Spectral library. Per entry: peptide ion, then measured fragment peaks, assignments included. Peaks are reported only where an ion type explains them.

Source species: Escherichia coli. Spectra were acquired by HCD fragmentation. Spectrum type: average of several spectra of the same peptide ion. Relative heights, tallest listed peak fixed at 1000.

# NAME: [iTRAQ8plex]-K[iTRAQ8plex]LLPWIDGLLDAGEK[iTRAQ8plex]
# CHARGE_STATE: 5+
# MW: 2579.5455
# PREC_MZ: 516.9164
# m/z	INTENSITY	assignment
102.056	195	immonium E
159.078	151	internal DA-CO
159.094	118	immonium W
187.074	179	internal DA
201.126	39	internal ID-CO
229.120	160	internal ID
256.146	216	internal PW-CO
284.141	231	internal PW
286.142	193	internal IDG
305.213	131	whole tag
369.261	627	b1²⁺
397.226	40	internal LPW
425.804	783	b2²⁺
451.319	595	y1
482.346	1000	b3²⁺
512.254	55	internal PWID
530.870	53	b4²⁺
580.364	101	y2
623.915	233	b5²⁺
637.391	197	y3
708.424	97	y4
766.477	142	b8²⁺
823.439	95	y5
963.674	47	b3
$$$$
How sure: 0.99

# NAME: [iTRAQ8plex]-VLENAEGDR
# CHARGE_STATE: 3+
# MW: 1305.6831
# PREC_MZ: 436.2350
# m/z	INTENSITY	assignment
102.056	260	immonium E
158.093	169	y1-NH3
175.120	444	y1
305.211	320	whole tag
330.142	62	y3-NH3
347.169	264	y3
376.287	127	a1
404.280	1000	b1
458.203	52	y4-H2O
476.213	155	y4
517.365	159	b2
547.250	114	y5
644.266	63	y6-NH3
646.411	71	b3
661.292	124	y6
773.313	72	y7-NH3
790.334	51	y7
$$$$
How sure: 0.99

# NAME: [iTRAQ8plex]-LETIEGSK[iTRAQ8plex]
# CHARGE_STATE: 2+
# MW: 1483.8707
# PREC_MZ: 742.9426
# m/z	INTENSITY	assignment
305.212	505	whole tag
390.302	171	a1
418.297	1000	b1
451.319	356	y1
519.347	123	a2
538.350	107	y2
547.341	606	b2
595.374	415	y3
620.395	66	a3
630.380	219	b3-H2O
706.408	86	y4-H2O
724.418	290	y4
733.479	77	a4
733.940	92	p-H2O²⁺
761.476	213	b4
837.503	147	y5
890.517	283	b5
938.548	237	y6
947.541	94	b6
1034.573	98	b7
1049.583	78	y7-H2O
1067.596	283	y7
$$$$
How sure: 0.99

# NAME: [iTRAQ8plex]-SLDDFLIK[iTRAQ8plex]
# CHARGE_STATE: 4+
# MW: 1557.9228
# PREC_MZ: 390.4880
# m/z	INTENSITY	assignment
305.211	85	whole tag
344.145	45	internal LDD
378.130	38	internal DDF
392.243	399	b1
451.317	1000	y1
505.326	81	b2
564.400	247	y2
620.358	144	b3
717.372	98	b4-H2O
735.382	618	b4
882.444	111	b5
$$$$
How sure: 0.99

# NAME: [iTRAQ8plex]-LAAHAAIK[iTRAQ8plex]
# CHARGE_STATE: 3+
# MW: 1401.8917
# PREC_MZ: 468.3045
# m/z	INTENSITY	assignment
110.072	1000	immonium H
157.134	20	internal AI-CO
181.109	38	internal AH-CO
185.130	17	internal AI
209.104	43	internal AH
280.142	20	internal AAH
305.210	52	whole tag
349.219	145	b4²⁺
384.737	60	b5²⁺
390.302	22	a1
418.297	135	b1
420.253	20	b6²⁺
451.318	104	y1
461.341	21	a2
489.333	200	b2
532.374	37	a3
560.371	266	b3
564.402	30	y2
635.442	38	y3
689.451	18	y4-NH3
706.477	27	y4
$$$$
How sure: 0.99

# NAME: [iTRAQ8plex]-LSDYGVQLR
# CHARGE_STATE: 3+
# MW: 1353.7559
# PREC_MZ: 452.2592
# m/z	INTENSITY	assignment
101.072	113	immonium Q
129.103	118	internal GV-CO
136.077	1000	immonium Y
157.098	64	internal GV
158.093	98	y1-NH3
175.073	23	internal SD-CO
175.120	229	y1
203.067	39	internal SD
214.156	28	internal QL-CO
221.093	26	internal YG
228.135	27	internal VQ
242.151	21	internal QL
271.178	49	y2-NH3
285.158	67	internal GVQ
288.205	74	y2
305.211	132	whole tag
390.302	42	a1
398.253	24	y3-H2O
399.236	57	y3-NH3
416.264	192	y3
417.261	38	y3 13C
418.297	232	b1
487.318	42	b2-H2O
505.329	40	b2
515.333	101	y4
572.355	425	y5
602.344	29	b3-H2O
620.357	279	b3
735.420	123	y6
840.445	35	b5
850.450	33	y7
937.481	28	y8
$$$$
How sure: 0.99